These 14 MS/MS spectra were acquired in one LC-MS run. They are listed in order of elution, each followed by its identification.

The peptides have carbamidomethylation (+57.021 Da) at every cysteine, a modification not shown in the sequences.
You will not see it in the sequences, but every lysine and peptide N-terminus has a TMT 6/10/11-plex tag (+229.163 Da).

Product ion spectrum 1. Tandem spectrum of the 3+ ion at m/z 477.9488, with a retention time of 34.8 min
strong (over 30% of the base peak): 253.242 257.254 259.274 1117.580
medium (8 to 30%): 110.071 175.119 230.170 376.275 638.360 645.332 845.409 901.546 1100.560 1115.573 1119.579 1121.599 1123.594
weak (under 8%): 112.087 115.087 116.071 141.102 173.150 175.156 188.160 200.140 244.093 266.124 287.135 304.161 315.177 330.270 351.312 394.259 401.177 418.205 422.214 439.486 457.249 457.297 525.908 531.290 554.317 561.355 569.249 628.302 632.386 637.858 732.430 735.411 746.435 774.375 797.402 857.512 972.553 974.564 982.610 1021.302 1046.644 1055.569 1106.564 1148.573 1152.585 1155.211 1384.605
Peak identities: 175.119 = y1 +R | 304.161 = y2 +E | 418.205 = y3 +N | 531.290 = y4 +I | 645.332 = y5 +N | 774.375 = y6 +E | 845.409 = y7 +A | 394.259 = b3++ +KAE | 901.546 = b4 +N | 287.135 = y2-NH3 | 401.177 = y3-NH3 | 628.302 = y5-NH3 | 112.087 = imm(R-NH3) | 230.170 = tag ion
ID: KAENINER
Conf.: very likely, 90%

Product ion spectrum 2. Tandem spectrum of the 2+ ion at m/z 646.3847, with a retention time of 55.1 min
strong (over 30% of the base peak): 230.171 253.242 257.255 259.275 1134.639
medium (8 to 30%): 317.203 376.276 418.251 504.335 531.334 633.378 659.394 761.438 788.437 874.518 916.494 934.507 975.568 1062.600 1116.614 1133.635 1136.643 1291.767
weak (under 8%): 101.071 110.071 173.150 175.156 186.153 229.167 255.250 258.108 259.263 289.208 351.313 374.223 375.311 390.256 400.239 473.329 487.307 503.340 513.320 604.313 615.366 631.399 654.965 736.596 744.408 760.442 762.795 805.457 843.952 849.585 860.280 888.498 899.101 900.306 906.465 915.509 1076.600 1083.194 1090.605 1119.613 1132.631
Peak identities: 376.276 = y1 +K | 504.335 = y2 +Q | 633.378 = y3 +E | 761.438 = y4 +Q | 874.518 = y5 +L | 975.568 = y6 +T | 317.203 = b1 +S | 418.251 = b2 +T | 531.334 = b3 +L | 659.394 = b4 +Q | 788.437 = b5 +E | 916.494 = b6 +Q | 487.307 = y2-NH3 | 615.366 = y3-H2O | 744.408 = y4-NH3 | 400.239 = b2-H2O | 513.320 = b3-H2O | 289.208 = a1 | 390.256 = a2 | 503.340 = a3 | 631.399 = a4 | 760.442 = a5 | 888.498 = a6 | 1291.767 = p | 101.071 = imm(Q) | 230.171 = tag ion
ID: STLQEQK
Conf.: near certain, 99%

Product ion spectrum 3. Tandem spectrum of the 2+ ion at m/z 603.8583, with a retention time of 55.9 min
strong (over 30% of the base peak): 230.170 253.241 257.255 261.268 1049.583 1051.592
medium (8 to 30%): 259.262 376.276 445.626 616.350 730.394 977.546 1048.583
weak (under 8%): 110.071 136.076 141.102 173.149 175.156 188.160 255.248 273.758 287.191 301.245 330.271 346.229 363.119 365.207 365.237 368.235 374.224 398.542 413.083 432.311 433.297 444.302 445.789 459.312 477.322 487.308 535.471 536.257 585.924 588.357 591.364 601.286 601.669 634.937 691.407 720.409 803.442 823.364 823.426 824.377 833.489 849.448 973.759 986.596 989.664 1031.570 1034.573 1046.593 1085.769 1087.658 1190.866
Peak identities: 376.276 = y1 +K | 477.322 = y2 +T | 591.364 = y3 +N | 720.409 = y4 +E | 833.489 = y5 +L | 287.191 = b1 +G | 374.224 = b2 +S | 487.308 = b3 +L | 616.350 = b4 +E | 730.394 = b5 +N | 346.229 = a2 | 459.312 = a3 | 588.357 = a4 | 230.170 = tag ion
ID: GSLENTK
Conf.: very likely, 90%

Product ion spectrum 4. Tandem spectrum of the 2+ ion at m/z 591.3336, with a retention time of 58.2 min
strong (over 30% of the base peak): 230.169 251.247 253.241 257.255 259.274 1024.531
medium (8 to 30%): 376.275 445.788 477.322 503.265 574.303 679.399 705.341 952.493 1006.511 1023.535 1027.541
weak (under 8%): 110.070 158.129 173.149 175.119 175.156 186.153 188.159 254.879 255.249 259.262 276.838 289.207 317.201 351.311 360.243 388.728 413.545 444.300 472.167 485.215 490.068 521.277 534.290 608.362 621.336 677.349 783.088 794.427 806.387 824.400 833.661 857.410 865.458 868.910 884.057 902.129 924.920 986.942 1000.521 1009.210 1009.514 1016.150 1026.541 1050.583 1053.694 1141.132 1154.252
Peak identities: 376.275 = y1 +K | 477.322 = y2 +T | 608.362 = y3 +M | 679.399 = y4 +A | 794.427 = y5 +D | 865.458 = y6 +A | 317.201 = b1 +S | 503.265 = b3 +AD | 574.303 = b4 +A | 705.341 = b5 +M | 806.387 = b6 +T | 289.207 = a1 | 360.243 = a2 | 677.349 = a5 | 230.169 = tag ion
ID: SADAMTK
Conf.: near certain, 99%

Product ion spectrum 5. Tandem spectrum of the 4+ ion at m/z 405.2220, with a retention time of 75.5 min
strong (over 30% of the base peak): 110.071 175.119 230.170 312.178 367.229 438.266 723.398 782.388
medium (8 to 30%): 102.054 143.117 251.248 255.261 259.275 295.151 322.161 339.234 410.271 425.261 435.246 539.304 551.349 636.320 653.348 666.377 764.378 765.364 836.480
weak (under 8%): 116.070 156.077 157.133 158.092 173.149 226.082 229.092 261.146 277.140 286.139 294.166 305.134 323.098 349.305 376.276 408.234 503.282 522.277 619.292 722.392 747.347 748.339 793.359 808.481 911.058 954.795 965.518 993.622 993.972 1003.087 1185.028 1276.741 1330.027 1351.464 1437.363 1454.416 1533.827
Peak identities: 175.119 = y1 +R | 312.178 = y2 +H | 425.261 = y3 +L | 539.304 = y4 +N | 653.348 = y5 +N | 782.388 = y6 +E | 367.229 = b1 +H | 438.266 = b2 +A | 551.349 = b3 +L | 666.377 = b4 +D | 723.398 = b5 +G | 836.480 = b6 +L | 965.518 = b7 +E | 158.092 = y1-NH3 | 294.166 = y2-H2O | 295.151 = y2-NH3 | 408.234 = y3-NH3 | 522.277 = y4-NH3 | 636.320 = y5-NH3 | 764.378 = y6-H2O | 765.364 = y6-NH3 | 339.234 = a1 | 410.271 = a2 | 808.481 = a6 | 229.092 = internal NN | 286.139 = internal LDG | 102.054 = imm(E) | 110.071 = imm(H) | 230.170 = tag ion
ID: HALDGLENNLHR
Conf.: near certain, 99%

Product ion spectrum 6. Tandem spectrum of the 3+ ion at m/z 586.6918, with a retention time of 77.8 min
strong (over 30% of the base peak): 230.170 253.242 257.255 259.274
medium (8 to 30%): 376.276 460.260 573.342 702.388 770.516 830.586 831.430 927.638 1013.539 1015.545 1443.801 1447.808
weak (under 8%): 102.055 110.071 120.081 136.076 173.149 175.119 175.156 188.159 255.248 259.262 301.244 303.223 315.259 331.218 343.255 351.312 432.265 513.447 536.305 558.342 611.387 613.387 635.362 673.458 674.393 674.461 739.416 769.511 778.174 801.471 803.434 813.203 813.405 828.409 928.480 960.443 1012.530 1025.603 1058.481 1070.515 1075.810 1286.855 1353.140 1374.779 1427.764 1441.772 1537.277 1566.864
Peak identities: 376.276 = y1 +K | 830.586 = y3 +PK | 927.638 = y4 +P | 331.218 = b1 +T | 460.260 = b2 +E | 573.342 = b3 +L | 702.388 = b4 +E | 831.430 = b5 +E | 928.480 = b6 +P | 303.223 = a1 | 432.265 = a2 | 674.393 = a4 | 803.434 = a5 | 102.055 = imm(E) | 230.170 = tag ion
ID: TELEEPPKK
Conf.: near certain, 99%

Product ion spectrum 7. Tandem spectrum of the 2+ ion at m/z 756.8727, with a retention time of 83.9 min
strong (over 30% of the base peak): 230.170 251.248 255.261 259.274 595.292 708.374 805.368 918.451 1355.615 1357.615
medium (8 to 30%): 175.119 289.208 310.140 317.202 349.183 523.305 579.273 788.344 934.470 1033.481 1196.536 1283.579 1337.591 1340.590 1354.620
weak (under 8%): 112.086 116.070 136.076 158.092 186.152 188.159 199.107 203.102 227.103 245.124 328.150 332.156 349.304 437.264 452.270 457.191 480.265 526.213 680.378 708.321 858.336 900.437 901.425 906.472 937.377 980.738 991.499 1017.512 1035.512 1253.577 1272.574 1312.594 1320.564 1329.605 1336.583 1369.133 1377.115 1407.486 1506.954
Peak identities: 175.119 = y1 +R | 349.183 = y3 +SS | 579.273 = y5 +TE | 708.321 = y6 +E | 805.368 = y7 +P | 918.451 = y8 +L | 1033.481 = y9 +D | 1196.536 = y10 +Y | 317.202 = b1 +S | 480.265 = b2 +Y | 595.292 = b3 +D | 708.374 = b4 +L | 934.470 = b6 +PE | 1035.512 = b7 +T | 158.092 = y1-NH3 | 245.124 = y2-NH3 | 332.156 = y3-NH3 | 788.344 = y7-NH3 | 900.437 = y8-H2O | 901.425 = y8-NH3 | 1017.512 = b7-H2O | 289.208 = a1 | 452.270 = a2 | 680.378 = a4 | 906.472 = a6 | 199.107 = internal PE-CO | 227.103 = internal PE | 310.140 = internal PET-H2O | 328.150 = internal PET | 457.191 = internal PETE | 112.086 = imm(R-NH3) | 136.076 = imm(Y) | 230.170 = tag ion
ID: SYDLPETESSR
Conf.: near certain, 99%

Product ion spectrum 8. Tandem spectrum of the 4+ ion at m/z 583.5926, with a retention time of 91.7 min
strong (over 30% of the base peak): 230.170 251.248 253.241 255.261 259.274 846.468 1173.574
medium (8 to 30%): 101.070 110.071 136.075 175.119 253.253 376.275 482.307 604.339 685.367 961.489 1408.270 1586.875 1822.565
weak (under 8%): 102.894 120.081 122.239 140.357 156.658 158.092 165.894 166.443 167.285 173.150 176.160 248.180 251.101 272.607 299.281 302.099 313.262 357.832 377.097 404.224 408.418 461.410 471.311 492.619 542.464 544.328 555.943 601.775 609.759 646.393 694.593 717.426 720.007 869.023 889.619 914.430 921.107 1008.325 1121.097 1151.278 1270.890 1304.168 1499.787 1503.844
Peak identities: 175.119 = y1 +R | 404.224 = y3 +QT | 604.339 = y5 +SL | 717.426 = y6 +L | 846.468 = y7 +E | 961.489 = y8 +D | 1173.574 = y10 +PD | 158.092 = y1-NH3 | 101.070 = imm(Q) | 230.170 = tag ion
ID: VDKKPDDELSLQTR
Conf.: near certain, 99%

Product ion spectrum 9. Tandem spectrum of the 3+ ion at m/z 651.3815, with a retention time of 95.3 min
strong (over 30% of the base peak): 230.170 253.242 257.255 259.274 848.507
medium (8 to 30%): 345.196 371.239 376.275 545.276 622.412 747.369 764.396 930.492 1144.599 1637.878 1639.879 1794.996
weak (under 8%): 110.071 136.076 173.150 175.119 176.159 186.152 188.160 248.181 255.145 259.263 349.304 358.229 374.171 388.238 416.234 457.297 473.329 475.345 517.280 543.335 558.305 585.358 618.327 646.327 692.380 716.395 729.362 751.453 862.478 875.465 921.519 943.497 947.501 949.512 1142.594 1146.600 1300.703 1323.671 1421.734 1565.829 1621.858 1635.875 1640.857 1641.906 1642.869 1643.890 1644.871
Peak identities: 376.275 = y1 +K | 475.345 = y2 +V | 622.412 = y3 +F | 751.453 = y4 +E | 848.507 = y5 +P | 345.196 = b1 +D | 416.234 = b2 +A | 545.276 = b3 +E | 646.327 = b4 +T | 747.369 = b5 +T | 729.362 = b5-H2O | 388.238 = a2 | 517.280 = a3 | 618.327 = a4 | 230.170 = tag ion
ID: DAETTKPEFVK
Conf.: near certain, 99%

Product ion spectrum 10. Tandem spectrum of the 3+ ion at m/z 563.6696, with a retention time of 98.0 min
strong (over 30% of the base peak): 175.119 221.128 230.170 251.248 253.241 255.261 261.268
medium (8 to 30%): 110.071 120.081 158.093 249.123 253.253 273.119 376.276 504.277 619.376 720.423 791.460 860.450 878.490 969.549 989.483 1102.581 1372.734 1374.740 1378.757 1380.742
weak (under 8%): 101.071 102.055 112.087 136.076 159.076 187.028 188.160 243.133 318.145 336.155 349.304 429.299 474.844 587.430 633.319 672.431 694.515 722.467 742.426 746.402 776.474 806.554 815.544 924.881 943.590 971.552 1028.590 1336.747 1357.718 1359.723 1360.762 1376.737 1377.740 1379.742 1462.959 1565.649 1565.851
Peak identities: 175.119 = y1 +R | 504.277 = y4 +TLD | 633.319 = y5 +E | 746.402 = y6 +L | 860.450 = y7 +N | 989.483 = y8 +E | 1102.581 = y9 +I | 587.430 = b1 +K | 943.590 = b4 +IEN | 158.093 = y1-NH3 | 273.119 = y2-NH3 | 102.055 = imm(E) | 112.087 = imm(R-NH3) | 230.170 = tag ion
ID: KIENLETLDR
Conf.: very likely, 90%

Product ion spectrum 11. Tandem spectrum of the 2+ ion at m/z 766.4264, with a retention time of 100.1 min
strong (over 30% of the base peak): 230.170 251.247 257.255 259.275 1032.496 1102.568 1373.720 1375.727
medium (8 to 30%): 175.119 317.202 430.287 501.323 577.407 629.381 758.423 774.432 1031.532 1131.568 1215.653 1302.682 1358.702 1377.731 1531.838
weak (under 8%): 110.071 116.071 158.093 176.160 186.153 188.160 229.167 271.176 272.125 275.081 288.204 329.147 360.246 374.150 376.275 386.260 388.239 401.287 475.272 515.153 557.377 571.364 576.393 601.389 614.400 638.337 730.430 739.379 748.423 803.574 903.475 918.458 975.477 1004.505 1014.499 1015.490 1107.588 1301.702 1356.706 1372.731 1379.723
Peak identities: 175.119 = y1 +R | 288.204 = y2 +I | 401.287 = y3 +I | 557.377 = y5 +GV | 614.400 = y6 +G | 774.432 = y7 +C | 903.475 = y8 +E | 1031.532 = y9 +Q | 1102.568 = y10 +A | 1215.653 = y11 +I | 317.202 = b1 +S | 430.287 = b2 +I | 501.323 = b3 +A | 629.381 = b4 +Q | 758.423 = b5 +E | 918.458 = b6 +C | 975.477 = b7 +G | 1032.496 = b8 +G | 1131.568 = b9 +V | 158.093 = y1-NH3 | 271.176 = y2-NH3 | 601.389 = a4 | 730.430 = a5 | 1004.505 = a8 | 1531.838 = p | 275.081 = internal CGG | 329.147 = internal AQE | 374.150 = internal CGGV | 230.170 = tag ion
ID: SIAQECGGVIIR
Conf.: near certain, 99%

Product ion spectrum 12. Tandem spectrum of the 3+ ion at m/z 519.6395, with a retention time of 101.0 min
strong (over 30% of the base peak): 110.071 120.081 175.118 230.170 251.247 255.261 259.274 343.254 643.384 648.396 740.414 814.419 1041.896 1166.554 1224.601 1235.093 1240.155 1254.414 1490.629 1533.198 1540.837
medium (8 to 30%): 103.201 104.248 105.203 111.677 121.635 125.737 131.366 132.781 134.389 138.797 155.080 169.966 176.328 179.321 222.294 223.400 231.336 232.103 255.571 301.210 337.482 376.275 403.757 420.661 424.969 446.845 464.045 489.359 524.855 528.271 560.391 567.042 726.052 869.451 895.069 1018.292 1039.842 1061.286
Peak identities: 376.275 = y1 +K | 489.359 = y2 +L | 560.391 = y3 +A | 343.254 = b1 +I | 740.414 = b5 | 869.451 = b6 +E | 230.170 = tag ion
ID: IPQGDEQALK
Conf.: very likely, 90%

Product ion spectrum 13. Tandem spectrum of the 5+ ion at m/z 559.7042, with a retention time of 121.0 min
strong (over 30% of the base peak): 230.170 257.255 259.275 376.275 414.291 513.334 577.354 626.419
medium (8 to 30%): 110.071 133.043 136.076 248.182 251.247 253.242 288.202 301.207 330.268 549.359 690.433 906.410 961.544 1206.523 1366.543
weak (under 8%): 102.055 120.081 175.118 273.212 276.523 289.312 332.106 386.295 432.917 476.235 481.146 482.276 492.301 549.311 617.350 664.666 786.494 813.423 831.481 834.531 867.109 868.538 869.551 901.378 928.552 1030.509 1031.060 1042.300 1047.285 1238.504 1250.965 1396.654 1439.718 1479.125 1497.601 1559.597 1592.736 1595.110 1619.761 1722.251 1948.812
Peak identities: 376.275 = y1 +K | 513.334 = y2 +H | 626.419 = y3 +I | 868.538 = y5 +EI | 301.207 = b1 +A | 414.291 = b2 +L | 577.354 = b3 +Y | 690.433 = b4 +I | 273.212 = a1 | 386.295 = a2 | 549.359 = a3 | 332.106 = internal ESD | 102.055 = imm(E) | 110.071 = imm(H) | 133.043 = imm(C(cam)) | 136.076 = imm(Y) | 230.170 = tag ion
ID: ALYICDGSKEESDEIIHK
Conf.: very likely, 90%

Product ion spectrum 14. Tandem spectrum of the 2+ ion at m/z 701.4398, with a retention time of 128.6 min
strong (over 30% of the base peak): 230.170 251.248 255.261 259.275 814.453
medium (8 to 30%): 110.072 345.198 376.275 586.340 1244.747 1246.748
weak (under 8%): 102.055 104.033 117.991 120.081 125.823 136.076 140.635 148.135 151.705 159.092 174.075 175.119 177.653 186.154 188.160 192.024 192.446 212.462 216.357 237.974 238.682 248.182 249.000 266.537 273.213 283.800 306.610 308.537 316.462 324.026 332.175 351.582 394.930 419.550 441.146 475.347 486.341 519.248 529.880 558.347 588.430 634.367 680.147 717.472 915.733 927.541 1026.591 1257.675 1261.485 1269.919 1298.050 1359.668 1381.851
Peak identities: 376.275 = y1 +K | 475.347 = y2 +V | 588.430 = y3 +I | 717.472 = y4 +E | 345.198 = b1 +D | 586.340 = b3 +LQ | 814.453 = b5 +VE | 927.541 = b6 +I | 558.347 = a3 | 102.055 = imm(E) | 230.170 = tag ion
ID: DLQVEIVK
Conf.: near certain, 98%

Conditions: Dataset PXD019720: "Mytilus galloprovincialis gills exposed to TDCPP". The sample derives from Mytilus galloprovincialis. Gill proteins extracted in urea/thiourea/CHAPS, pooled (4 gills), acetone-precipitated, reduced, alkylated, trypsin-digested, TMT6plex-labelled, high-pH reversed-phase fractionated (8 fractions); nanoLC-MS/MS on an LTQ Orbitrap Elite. The sample: run type: fraction series; material: gills; mixed conditions: control, solvent control (acetone) and TDCPP 10 µg/L at 7 and 28 days; extract: high pH reversed-phase peptide fraction; fraction: fraction 4. The digestion used trypsin. Instrument: LTQ Orbitrap Elite.